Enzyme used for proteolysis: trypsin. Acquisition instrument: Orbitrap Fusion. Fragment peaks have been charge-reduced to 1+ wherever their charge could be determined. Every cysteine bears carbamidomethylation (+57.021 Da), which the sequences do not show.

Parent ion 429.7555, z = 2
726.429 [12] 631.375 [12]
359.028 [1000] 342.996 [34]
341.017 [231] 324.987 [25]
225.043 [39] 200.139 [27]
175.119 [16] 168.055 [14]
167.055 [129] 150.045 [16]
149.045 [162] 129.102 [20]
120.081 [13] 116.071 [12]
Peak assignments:
y7 631.38
y1-H2O 129.10
a2 200.14
Best candidate: NIVAVASGK 60% or something else 40%